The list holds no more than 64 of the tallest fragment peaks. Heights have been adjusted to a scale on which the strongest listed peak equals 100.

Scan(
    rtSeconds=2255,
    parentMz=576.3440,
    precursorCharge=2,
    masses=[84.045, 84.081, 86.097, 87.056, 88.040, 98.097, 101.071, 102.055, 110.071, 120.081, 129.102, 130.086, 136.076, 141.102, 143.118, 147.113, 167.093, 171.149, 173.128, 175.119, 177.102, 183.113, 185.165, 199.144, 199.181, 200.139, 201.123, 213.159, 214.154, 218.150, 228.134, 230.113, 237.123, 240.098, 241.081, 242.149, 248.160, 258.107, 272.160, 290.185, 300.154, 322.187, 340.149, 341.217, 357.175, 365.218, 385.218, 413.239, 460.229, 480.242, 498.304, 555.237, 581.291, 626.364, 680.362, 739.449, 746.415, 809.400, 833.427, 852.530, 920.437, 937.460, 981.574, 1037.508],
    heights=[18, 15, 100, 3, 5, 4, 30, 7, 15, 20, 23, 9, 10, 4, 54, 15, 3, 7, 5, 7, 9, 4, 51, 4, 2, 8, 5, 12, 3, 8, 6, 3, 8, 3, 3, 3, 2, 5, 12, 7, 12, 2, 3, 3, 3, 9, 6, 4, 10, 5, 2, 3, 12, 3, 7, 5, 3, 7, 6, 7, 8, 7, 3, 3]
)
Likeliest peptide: (cam)-LEILQIHTK
Probability correct: 70%
Competing matches: none
Precursor neutral mass: 1150.673 Da
Fragment assignments:
immonium E-H2O: 84.045
immonium K-NH3: 84.081
immonium L/I: 86.097
immonium Q: 101.071
immonium E: 102.055
immonium H: 110.071
y1-H2O: 129.102
y1-NH3: 130.086
a1: 143.118
y1: 147.113
y2: 248.160
a2: 272.160
b2: 300.154
y3: 385.218
b3: 413.239
y4: 498.304
y5: 626.364
y6: 739.449
y7: 852.530
y8: 981.574

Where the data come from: Conditions of this sample: material: lung. Proteins were proteolysed with trypsin. The fragmentation method was HCD.